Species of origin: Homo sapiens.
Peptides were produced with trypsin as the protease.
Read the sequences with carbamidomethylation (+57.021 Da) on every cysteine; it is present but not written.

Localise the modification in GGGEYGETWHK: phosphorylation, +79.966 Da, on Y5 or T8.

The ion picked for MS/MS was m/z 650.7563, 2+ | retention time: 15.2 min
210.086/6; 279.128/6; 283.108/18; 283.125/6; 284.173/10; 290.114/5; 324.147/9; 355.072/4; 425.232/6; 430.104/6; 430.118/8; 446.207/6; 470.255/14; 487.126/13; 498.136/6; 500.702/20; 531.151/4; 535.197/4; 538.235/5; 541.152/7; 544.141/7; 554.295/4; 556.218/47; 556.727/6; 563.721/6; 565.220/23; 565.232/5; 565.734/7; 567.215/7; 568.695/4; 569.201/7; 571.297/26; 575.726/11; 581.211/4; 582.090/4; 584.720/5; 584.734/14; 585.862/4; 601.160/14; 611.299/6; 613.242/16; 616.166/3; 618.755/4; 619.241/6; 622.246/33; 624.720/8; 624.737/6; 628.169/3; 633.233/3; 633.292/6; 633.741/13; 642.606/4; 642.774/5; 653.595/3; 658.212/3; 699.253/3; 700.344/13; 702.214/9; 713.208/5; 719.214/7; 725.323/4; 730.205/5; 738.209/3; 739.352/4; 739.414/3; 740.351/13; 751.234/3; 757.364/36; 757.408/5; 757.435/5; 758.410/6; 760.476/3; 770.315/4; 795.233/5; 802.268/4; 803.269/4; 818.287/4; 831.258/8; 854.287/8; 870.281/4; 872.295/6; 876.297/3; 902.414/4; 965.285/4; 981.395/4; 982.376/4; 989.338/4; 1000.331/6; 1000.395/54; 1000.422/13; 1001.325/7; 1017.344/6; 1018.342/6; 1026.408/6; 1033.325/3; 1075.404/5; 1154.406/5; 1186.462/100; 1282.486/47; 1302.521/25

The modification resides on Y5; written in full, GGGEY[+79.9663]GETWHK. A fit to y4 at 571.297, b6 at 601.160 and y6 at 757.364 is obtained with Y5 and not with T8.

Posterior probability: 99%
Interpreted peaks: b4-H2O (283.108) | y2 (284.173) | internal WH (324.147) | internal GEY[+79.9663] (430.104) | y3 (470.255) | internal GGEY[+79.9663] (487.126) | y7++ (500.702) | internal Y[+79.9663]GET (531.151) | b5 (544.141) | y8-H2O++ (556.218) | y8++ (565.220) | b10-H2O++ (568.695) | y4 (571.297) | y9-H2O++ (584.720) | b6 (601.160) | y10-H2O++ (613.242) | y10++ (622.246) | y5 (700.344) | a7 (702.214) | b7 (730.205) | y6-H2O (739.352) | y6-NH3 (740.351) | y6 (757.364) | b8 (831.258) | y7-H2O (982.376) | a9 (989.338) | y7 (1000.395) | b9 (1017.344) | b9 isotope (1018.342) | b10 (1154.406) | y9 (1186.462)